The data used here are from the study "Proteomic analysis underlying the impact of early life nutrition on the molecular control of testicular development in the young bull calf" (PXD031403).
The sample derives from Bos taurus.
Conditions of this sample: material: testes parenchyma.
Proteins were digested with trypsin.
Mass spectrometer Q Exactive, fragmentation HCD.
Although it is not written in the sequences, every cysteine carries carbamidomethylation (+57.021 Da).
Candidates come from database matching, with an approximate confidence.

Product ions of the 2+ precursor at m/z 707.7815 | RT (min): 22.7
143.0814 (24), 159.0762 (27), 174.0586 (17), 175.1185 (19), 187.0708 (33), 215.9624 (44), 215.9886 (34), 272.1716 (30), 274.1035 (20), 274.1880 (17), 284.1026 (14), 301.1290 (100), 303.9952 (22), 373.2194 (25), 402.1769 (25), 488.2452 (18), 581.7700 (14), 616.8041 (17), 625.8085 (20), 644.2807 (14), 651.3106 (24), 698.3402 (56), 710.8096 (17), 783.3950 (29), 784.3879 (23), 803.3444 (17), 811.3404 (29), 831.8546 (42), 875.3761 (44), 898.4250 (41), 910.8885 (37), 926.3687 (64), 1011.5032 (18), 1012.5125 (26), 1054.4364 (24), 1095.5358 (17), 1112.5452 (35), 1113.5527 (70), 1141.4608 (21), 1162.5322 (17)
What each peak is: 159.0762 [a2] | 175.1185 [y1] | 187.0708 [b2] | 272.1716 [y2] | 274.1035 [b3] | 373.2194 [y3] | 488.2452 [y4] | 651.3106 [y5] | 811.3404 [y6] | 926.3687 [y7] | 1141.4608 [y9]
Sequences that fit:
1. DASSQDCYDTPR (99%)
Calculated mass: 1413.5467 Da; Precursor error: +1.3 ppm; Bonds covered: 9 of 11; Protein's organism: Bos taurus